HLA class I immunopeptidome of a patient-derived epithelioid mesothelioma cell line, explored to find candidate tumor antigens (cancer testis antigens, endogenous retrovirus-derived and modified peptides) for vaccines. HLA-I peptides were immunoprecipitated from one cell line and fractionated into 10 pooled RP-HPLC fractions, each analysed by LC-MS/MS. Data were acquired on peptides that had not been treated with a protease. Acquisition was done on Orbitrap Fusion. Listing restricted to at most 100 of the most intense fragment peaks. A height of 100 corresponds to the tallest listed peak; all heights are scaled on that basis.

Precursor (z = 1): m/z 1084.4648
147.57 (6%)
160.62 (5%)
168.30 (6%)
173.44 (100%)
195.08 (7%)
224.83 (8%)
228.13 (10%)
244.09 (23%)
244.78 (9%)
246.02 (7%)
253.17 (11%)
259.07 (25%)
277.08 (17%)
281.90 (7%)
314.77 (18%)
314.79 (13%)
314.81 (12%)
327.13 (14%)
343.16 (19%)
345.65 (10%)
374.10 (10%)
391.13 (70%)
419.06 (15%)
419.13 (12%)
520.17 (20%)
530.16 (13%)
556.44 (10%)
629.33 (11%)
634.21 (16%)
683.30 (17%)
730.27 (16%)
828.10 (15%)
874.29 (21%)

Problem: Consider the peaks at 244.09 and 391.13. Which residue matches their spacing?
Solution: The step is 147.04; methionine (M) with oxidation has residue mass 147.04 and matches it.

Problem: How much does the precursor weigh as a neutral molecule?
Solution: Mass (neutral) 1083.458 Da, computed as (m/z − 1.00728) × 1.

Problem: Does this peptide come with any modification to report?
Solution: Yes. On the peptide: oxidation on M3.

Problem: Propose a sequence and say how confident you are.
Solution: NEM[Oxidation]ENLGYV
ID confidence: very high, 99%

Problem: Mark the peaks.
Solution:
b3	391.13
b2	244.09
b4	520.17
b6-CH4SO	683.30
b5	634.21
b6-NH3	730.27
b3-CH4SO	327.13

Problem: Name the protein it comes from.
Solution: Zinc finger matrin-type protein 3 (ZMAT3, Q9HA38), residues 281 to 289.